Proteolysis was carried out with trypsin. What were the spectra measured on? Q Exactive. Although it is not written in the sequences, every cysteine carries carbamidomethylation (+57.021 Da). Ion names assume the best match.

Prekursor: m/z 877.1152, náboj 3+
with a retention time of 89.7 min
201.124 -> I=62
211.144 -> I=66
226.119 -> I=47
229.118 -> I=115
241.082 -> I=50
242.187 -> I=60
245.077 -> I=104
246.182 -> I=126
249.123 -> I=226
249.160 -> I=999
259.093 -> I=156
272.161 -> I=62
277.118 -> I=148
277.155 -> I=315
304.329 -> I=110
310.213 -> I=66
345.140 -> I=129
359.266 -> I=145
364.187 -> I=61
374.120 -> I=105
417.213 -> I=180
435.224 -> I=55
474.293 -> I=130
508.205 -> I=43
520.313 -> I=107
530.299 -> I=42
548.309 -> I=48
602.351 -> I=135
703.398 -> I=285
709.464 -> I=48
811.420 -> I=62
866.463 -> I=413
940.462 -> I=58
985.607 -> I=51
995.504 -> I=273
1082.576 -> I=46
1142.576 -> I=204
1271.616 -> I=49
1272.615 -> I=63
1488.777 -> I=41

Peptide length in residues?
22 amino acid residues.

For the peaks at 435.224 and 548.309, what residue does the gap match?
Gap of 113.085 observed, consistent with residue mass 113.084 for leucine or isoleucine (L/I).

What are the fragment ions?
201.124 int LS, 211.144 int PL, 229.118 int DL, 241.082 int EE-H2O, 242.187 int IK, 245.077 int DE, 246.182 y2, 249.123 int EF-CO, 249.160 a2, 259.093 int EE, 272.161 int LSA, 277.118 int EF, 277.155 b2, 310.213 int PLV, 345.140 int TQD, 359.266 y3, 364.187 b3, 374.120 int DEE, 417.213 b4-H2O, 435.224 b4, 474.293 y4, 508.205 int YTQD, 520.313 a5, 530.299 b5-H2O, 548.309 b5, 602.351 y5, 703.398 y6, 866.463 y7, 985.607 b9, 995.504 y8, 1142.576 y9, 1271.616 y10, 1272.615 y10 M+1

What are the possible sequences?
YLSAIKPLVDEEEFEYTQDLVK, 99%

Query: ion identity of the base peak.
The ion a2 gives the peak at m/z 249.160; it corresponds to the first 2 residues (YL), charge 1+, minus CO.

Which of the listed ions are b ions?
b2, b3, b4, b5 and b9.

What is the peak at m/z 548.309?
m/z 548.309 is identified as b5, representing the first 5 residues (YLSAI), charge 1+.